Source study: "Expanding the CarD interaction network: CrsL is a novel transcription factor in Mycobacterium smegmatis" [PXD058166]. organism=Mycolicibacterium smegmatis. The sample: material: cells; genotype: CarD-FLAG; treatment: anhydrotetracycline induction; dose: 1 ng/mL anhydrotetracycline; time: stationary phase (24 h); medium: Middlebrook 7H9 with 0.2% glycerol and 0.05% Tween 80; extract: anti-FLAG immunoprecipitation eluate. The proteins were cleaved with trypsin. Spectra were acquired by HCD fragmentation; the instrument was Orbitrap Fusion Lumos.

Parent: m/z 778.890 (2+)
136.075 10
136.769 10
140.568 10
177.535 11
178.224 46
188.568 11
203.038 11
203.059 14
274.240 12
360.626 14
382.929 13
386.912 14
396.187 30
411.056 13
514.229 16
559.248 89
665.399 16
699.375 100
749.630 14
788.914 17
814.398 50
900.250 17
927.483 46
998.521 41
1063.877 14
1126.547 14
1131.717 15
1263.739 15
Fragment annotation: 699.375 y(6) | 814.398 y(7) | 927.483 y(8) | 998.521 y(9) | 396.187 b(4) | 559.248 b(5) | 136.075 imm Y
Likeliest peptide: (-17.03)-QAVNYAIDPEALNR
Estimated confidence: 0.90
PTMs: cyclisation to pyroglutamate on the N-terminus
Chemical formula: C68H105N19O23
Protein: Extracellular solute-binding protein, family protein 5, putative (MSMEG_0643, A0QQ65)
Position in protein: 327-340
Observed mass: 1555.765 Da
Order not fixed by the main ion series: Q1-N4, P9-R14